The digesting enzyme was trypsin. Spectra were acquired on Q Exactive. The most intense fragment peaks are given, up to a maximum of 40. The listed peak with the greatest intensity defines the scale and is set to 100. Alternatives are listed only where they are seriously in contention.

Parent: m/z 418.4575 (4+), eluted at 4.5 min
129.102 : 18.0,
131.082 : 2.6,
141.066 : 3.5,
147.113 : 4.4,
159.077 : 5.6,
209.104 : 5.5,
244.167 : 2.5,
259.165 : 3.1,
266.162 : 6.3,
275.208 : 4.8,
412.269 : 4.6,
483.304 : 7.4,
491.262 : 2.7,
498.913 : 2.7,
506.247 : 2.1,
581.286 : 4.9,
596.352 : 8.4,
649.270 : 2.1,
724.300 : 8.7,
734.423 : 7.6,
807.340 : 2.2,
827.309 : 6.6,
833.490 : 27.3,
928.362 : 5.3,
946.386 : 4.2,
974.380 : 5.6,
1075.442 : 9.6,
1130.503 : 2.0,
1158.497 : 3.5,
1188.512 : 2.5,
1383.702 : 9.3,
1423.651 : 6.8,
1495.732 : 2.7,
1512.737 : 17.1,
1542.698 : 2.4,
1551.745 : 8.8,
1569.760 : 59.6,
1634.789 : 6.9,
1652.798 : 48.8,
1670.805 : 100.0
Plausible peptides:
1. TGEERHDCFLAHKK	99%
Calculated mass: 1669.7995 Da; Bonds covered: 8 of 13; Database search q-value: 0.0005; Neutral mass: 1669.801 Da
Assigned peaks: y1-H2O+ = 129.10; a2+ = 131.08; b2-H2O+ = 141.07; y1+ = 147.11; b2+ = 159.08; y2+ = 275.21; y3+ = 412.27; y4+ = 483.30; b7-H2O+ = 807.34; b8+ = 928.36; b10+ = 1188.51; y11+ = 1383.70; y12+ = 1512.74; y13-H2O+ = 1551.75; y13+ = 1569.76; parent+ = 1670.81